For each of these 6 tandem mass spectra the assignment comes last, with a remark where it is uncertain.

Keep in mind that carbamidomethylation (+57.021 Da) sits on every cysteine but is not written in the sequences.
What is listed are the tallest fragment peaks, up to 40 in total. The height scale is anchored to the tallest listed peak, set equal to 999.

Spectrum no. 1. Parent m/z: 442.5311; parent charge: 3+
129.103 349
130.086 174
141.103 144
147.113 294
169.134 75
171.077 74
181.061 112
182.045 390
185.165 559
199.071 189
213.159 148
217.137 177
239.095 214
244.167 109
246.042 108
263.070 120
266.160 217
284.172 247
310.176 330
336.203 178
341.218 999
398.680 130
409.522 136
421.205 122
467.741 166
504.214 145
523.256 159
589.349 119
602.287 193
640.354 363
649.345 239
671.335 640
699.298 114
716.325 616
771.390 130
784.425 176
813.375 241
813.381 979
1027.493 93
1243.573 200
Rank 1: DM[Oxidation]EDAVDHIHK
ID confidence: probable
Also possible: none in contention
Chemical formula: C54H84N16O21S; Bond coverage: 5 of 10; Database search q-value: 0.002; Precursor neutral mass: 1324.571 Da
Annotated peaks: 129.103: y1-H2O, 130.086: y1-NH3, 147.113: y1, 199.071: b2-CH4SO, 263.070: b2, 266.160: y2-H2O, 284.172: y2, 467.741: y8^2, 523.256: y9-H2O^2, 649.345: y5

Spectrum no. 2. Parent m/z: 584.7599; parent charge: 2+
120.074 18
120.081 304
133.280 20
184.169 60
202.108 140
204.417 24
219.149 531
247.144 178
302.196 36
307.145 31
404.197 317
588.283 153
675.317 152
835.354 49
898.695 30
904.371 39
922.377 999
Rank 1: VFPCKDCDK
ID confidence: uncertain
Also possible: none in contention
Precursor neutral mass: 1167.505 Da
Annotated peaks: 120.081: imm. F, 219.149: a2, 247.144: b2, 904.371: y7-H2O, 922.377: y7

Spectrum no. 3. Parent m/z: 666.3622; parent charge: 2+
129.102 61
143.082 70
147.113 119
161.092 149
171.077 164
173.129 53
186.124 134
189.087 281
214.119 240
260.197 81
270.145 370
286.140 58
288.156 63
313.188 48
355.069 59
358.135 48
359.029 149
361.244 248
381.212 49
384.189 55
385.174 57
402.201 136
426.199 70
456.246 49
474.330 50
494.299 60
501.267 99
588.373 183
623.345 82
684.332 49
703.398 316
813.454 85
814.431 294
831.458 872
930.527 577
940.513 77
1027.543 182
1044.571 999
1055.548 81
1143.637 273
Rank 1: STVNVQDNITLK
ID confidence: secure
Also possible: none in contention
Chemical formula: C56H98N16O21; Bond coverage: 10 of 11; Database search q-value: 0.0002; Precursor neutral mass: 1330.710 Da
Annotated peaks: 129.102: y1-H2O, 147.113: y1, 161.092: a2, 171.077: b2-H2O, 186.124: VN-CO internal, 189.087: b2, 214.119: VN internal, 260.197: y2, 270.145: b3-H2O, 288.156: b3, 313.188: VNV internal, 358.135: QDN internal, 361.244: y3, 384.189: b4-H2O, 385.174: b4-NH3, 402.201: b4, 474.330: y4, 501.267: b5, 588.373: y5, 703.398: y6, 813.454: y7-H2O, 814.431: y7-NH3, 831.458: y7, 930.527: y8, 1027.543: y9-NH3, 1044.571: y9, 1143.637: y10

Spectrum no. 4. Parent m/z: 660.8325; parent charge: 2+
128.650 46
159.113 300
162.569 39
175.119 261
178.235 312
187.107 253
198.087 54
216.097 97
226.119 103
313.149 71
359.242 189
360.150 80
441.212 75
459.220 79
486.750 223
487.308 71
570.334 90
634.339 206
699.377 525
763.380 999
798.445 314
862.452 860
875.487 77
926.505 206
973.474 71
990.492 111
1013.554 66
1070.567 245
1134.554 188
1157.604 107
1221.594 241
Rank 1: VSGSQVEM[Oxidation]QALR
ID confidence: secure
Also possible: none in contention
Chemical formula: C53H93N17O20S; Bond coverage: 9 of 11; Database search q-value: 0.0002; Precursor neutral mass: 1319.650 Da
Annotated peaks: 159.113: a2, 175.119: y1, 187.107: b2, 198.087: SQ-H2O internal, 216.097: SQ internal, 226.119: b3-H2O, 313.149: b4-H2O, 359.242: y3, 360.150: SGSQ internal, 441.212: b5-H2O, 459.220: b5, 486.750: y8-H2O^2, 487.308: y4, 570.334: y5-CH4SO, 634.339: y5, 699.377: y6-CH4SO, 763.380: y6, 798.445: y7-CH4SO, 862.452: y7, 926.505: y8-CH4SO, 973.474: y8-NH3, 990.492: y8, 1070.567: y10-CH4SO, 1134.554: y10, 1221.594: y11

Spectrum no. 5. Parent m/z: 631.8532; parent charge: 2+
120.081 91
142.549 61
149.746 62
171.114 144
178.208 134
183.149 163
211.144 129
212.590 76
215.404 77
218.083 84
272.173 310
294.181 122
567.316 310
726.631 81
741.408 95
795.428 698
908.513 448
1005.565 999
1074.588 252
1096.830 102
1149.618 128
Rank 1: LGSPIDISSVFK
ID confidence: secure
Also possible: none in contention
Chemical formula: C58H95N13O18; Bond coverage: 7 of 11; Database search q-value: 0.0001; Precursor neutral mass: 1261.692 Da
Annotated peaks: 120.081: imm. F, 171.114: b2, 183.149: PI-CO internal, 211.144: PI internal, 294.181: y2, 567.316: y5, 795.428: y7, 908.513: y8, 1005.565: y9, 1074.588: y10-H2O, 1149.618: y11

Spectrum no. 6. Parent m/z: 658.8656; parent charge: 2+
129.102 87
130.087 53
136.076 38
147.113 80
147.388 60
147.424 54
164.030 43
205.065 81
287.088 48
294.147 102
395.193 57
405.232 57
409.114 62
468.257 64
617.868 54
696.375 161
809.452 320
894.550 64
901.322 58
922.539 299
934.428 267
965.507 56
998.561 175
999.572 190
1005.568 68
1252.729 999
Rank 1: RPVDDLLLTM[Oxidation]K
ID confidence: secure
Also possible: none in contention
Chemical formula: C57H101N15O18S; Bond coverage: 6 of 10; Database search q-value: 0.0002; Precursor neutral mass: 1315.717 Da
Annotated peaks: 129.102: y1-H2O, 130.087: y1-NH3, 147.113: y1, 294.147: y2, 395.193: y3, 405.232: b7^2, 468.257: b4, 696.375: b6, 809.452: b7, 922.539: b8, 999.572: y9-CH4SO, 1005.568: b9-H2O

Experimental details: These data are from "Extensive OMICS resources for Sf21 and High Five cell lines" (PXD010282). Species in the dataset: Spodoptera frugiperda and Trichoplusia ni. The protein sample was treated with trypsin for digestion. Peaks come from MaxQuant's processed lists, in which most multiply charged fragments are given as 1+.